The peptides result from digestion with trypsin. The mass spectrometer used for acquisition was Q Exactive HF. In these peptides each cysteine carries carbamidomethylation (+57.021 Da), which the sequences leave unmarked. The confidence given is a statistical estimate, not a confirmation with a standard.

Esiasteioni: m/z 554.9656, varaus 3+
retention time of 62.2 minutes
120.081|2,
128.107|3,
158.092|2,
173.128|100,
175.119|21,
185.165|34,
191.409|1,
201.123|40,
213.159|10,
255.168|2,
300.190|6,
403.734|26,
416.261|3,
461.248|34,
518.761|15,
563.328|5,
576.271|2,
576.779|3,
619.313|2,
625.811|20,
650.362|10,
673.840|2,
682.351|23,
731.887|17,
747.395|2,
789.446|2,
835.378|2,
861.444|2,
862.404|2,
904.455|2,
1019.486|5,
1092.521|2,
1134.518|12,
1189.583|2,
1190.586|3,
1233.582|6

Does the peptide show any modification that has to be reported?
None.

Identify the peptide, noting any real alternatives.
SLVIVDDDRSFLQR (confident, 99%)

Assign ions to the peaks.
a2 173.128; b2 201.123; internal LV-CO 185.165; y7++ 461.248; y6++ 403.734; y11++ 682.351; y1 175.119; y10++ 625.811; y12++ 731.887; y8++ 518.761; y9-NH3 1134.518; y5 650.362; internal LV 213.159; y10-NH3 1233.582; b3 300.190; y8-NH3 1019.486; y4 563.328; y3 416.261; y9++ 576.271; F immonium 120.081; y1-NH3 158.092; y11-NH3++ 673.840; y7-NH3 904.455

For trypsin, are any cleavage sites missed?
Missed cleavages: 1; C-terminal to R9.